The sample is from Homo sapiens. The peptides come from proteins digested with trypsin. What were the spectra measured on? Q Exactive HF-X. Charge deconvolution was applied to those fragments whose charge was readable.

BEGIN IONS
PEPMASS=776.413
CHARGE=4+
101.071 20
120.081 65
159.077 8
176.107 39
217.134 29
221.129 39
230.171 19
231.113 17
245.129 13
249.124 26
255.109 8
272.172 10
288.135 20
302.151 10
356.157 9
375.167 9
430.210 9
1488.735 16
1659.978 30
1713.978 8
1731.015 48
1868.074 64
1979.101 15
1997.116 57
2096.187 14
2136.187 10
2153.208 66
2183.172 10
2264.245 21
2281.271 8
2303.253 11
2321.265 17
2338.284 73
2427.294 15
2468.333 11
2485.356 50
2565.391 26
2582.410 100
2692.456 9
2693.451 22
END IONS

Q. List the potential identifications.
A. FTGSQPFGQGVEHATANK[+229.1629]QVC[+57.0215]K[+229.1629]PR
Conf.: almost certain, 99%

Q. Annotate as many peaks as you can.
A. 101.071 is Imm-Q, 120.081 is Imm-F, 159.077 is int(TG), 217.134 is int(PF-CO), 221.129 is a2+, 230.171 is whole tag, 231.113 is b2-H2O+, 245.129 is int(PF), 249.124 is b2+, 272.172 is y2+, 288.135 is b3-H2O+, 302.151 is int(PFG), 375.167 is b4-H2O+, 430.210 is int(QPFG), 1659.978 is y10+, 1713.978 is y11-NH3+, 1731.015 is y11+, 1868.074 is y12+, 1979.101 is y13-H2O+, 1997.116 is y13+, 2096.187 is y14+, 2136.187 is y15-NH3+, 2153.208 is y15+, 2264.245 is y16-NH3+, 2281.271 is y16+, 2321.265 is y17-NH3+, 2338.284 is y17+, 2468.333 is y18-NH3+, 2485.356 is y18+, 2565.391 is y19-NH3+, 2582.410 is y19+, 2692.456 is y20-H2O+, 2693.451 is y20-NH3+

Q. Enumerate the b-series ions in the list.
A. b2.

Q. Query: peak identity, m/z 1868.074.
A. The peak at m/z 1868.074 is the ion y12+, which here means the last 12 residues (HATANKQVCKPR), charge 1+.